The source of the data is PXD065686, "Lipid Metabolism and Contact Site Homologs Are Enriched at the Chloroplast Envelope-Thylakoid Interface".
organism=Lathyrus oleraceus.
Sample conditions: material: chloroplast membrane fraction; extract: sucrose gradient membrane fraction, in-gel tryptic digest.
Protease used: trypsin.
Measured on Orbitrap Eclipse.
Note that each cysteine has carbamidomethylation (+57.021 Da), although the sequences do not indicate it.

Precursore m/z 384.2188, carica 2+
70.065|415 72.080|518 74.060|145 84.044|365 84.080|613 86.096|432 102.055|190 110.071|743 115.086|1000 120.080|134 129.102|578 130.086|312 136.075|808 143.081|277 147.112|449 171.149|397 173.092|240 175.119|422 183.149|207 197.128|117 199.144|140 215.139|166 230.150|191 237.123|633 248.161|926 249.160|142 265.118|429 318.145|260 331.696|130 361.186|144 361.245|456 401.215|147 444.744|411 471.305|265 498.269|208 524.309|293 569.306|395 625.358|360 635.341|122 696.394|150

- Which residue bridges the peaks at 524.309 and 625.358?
  gap=101.049; residue=threonine (T); residue mass=101.048

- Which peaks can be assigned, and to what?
  imm. T = 74.060, imm. K-NH3 = 84.080, imm. L/I = 86.096, a2 = 115.086, y1-H2O = 129.102, y1-NH3 = 130.086, imm. Y = 136.075, b2 = 143.081, y1 = 147.112, y2-H2O = 230.150, y2 = 248.161, y3 = 361.245, y4 = 524.309, y5 = 625.358, y6 = 696.394

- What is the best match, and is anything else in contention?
  AATYITK (prob. 99%)

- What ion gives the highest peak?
  The identity of the m/z 115.086 peak is a2: the first 2 residues (AA), charge 1+, minus CO.